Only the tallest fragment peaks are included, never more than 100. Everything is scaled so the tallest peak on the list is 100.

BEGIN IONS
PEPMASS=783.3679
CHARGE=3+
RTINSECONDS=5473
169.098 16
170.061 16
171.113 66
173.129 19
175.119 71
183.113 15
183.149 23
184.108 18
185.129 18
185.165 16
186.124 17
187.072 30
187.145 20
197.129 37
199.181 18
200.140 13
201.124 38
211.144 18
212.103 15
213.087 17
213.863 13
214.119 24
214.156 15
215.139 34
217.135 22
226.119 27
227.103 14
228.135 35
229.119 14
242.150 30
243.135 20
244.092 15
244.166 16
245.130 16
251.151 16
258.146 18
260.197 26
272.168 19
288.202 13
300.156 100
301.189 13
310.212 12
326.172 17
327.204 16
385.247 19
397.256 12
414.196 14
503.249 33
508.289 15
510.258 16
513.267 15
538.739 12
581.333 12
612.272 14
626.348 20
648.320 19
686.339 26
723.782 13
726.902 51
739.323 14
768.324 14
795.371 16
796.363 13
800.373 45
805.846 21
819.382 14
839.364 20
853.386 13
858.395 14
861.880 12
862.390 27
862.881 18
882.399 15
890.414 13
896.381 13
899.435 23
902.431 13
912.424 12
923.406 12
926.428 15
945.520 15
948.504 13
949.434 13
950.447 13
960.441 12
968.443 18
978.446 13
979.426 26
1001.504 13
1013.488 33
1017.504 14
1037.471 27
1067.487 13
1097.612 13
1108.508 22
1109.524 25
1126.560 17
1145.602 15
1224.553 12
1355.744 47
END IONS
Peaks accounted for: 260.197 is y2, 397.256 is y3, 686.339 is y5, 800.373 is y6, 899.435 is y7, 1013.488 is y8, 1126.560 is y9, 861.880 is y14^2, 968.443 is y16^2, 171.113 is b2, 300.156 is b3, 626.348 is b6, 508.289 is y4-H2O, 768.324 is y12-NH3^2, 510.258 is b5-NH3, 327.204 is int INV, 414.196 is int GEIN
Possible sequences:
1) LGEINVIGEPFLNVNC[Carbamidomethyl]EHIK, carrying an iron(III) ion in place of three protons (+52.911 Da) at an undetermined site | strong, 90%
Protein's organism: Homo sapiens

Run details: The sample was taken from Homo sapiens. Enzymatic digestion was performed using trypsin. The data were collected using HCD fragmentation.